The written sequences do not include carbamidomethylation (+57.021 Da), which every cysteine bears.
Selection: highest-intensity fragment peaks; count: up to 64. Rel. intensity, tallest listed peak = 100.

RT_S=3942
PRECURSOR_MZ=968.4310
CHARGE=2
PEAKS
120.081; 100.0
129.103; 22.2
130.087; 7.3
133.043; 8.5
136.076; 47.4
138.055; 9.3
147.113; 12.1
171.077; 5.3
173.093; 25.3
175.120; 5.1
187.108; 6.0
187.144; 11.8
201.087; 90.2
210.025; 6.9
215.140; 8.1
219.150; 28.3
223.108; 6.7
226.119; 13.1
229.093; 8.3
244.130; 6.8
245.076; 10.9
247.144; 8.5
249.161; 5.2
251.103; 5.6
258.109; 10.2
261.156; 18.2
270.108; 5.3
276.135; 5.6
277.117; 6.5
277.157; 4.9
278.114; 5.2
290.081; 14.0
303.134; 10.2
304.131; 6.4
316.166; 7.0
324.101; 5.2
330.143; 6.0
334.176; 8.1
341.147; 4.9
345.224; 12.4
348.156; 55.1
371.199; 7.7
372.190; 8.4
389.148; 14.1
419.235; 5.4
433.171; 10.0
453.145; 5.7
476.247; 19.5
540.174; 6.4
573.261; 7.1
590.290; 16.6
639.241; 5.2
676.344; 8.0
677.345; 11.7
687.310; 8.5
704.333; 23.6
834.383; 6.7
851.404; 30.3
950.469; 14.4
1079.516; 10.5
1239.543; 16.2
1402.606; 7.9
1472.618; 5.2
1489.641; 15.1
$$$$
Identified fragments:
147.113 y1 +K
261.156 y2 +N
476.247 y4 +SQ
590.290 y5 +N
704.333 y6 +N
851.404 y7 +F
950.469 y8 +V
1079.516 y9 +E
1239.543 y10 +C
1402.606 y11 +Y
1489.641 y12 +S
201.087 b2 +AE
348.156 b3 +F
129.103 y1-H2O
130.087 y1-NH3
244.130 y2-NH3
372.190 y3-NH3
573.261 y5-NH3
687.310 y6-NH3
1472.618 y12-NH3
330.143 b3-H2O
173.093 a2
187.108 internal VS
219.150 internal FV-CO
223.108 internal SY-CO
229.093 internal NN
247.144 internal FV
251.103 internal SY
277.117 internal EF
290.081 internal CE
316.166 internal FVS-H2O
324.101 internal YC
334.176 internal FVS
389.148 internal CEV
453.145 internal YCE
540.174 internal SYCE
120.081 imm(F)
133.043 imm(C(cam))
136.076 imm(Y)
Rank 1: AEFVSYCEVFNNSQNK, 99%
Calculated mass: 1934.8469 Da; Precursor mass error: +0.3 ppm; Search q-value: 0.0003; From protein: Lipoprotein, putative (TDE_2185, Q73KN2); Protein positions: 34-49; Protein's organism: Treponema denticola; Observed mass: 1934.847 Da; Stretches of unproven order: A1-E2, S13-Q14

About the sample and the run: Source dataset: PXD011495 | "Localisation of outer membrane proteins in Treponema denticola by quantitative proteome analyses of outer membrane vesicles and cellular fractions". Species sampled: Treponema denticola ATCC 35405. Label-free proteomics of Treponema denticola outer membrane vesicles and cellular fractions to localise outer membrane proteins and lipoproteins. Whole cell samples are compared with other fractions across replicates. SDS-PAGE for 6 min, in-gel trypsin digestion, Orbitrap (Q Exactive) LC-MS/MS, label-free quantification with MaxQuant. Proteins were digested with trypsin. Spectra were recorded on Q Exactive using HCD fragmentation.